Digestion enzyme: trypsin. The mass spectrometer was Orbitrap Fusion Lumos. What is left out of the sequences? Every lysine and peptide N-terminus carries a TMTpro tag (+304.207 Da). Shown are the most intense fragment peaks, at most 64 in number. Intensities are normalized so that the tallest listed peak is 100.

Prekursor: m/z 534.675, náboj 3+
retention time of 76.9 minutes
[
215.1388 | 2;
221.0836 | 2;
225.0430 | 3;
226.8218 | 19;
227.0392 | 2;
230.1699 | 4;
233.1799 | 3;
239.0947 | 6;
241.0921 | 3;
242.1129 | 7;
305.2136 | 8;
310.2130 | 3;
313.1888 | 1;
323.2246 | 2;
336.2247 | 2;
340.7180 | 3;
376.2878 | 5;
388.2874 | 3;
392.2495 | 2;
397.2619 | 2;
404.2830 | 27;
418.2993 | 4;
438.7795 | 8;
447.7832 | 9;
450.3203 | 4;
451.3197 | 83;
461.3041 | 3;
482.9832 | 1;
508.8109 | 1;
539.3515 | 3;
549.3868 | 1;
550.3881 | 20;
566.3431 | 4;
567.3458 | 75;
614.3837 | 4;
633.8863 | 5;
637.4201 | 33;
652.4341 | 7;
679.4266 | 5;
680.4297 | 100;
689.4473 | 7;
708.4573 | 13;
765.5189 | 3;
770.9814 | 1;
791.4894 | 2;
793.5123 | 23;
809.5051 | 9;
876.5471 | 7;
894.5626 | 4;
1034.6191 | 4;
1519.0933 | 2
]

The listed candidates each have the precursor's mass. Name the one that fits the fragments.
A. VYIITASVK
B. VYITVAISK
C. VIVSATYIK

Answer: A
The counts of b and y ions that match are 10 for A, 4 for B and 2 for C.

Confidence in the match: 99%
Ions assigned: 215.1388 IT internal; 305.2136 tag ion; 376.2878 a1; 404.2830 b1; 451.3197 y1; 539.3515 a2; 550.3881 y2; 567.3458 b2; 637.4201 y3; 652.4341 a3; 680.4297 b3; 708.4573 y4; 765.5189 a4; 791.4894 y5-H2O; 793.5123 b4; 809.5051 y5; 876.5471 b5-H2O; 894.5626 b5; 1034.6191 b7-H2O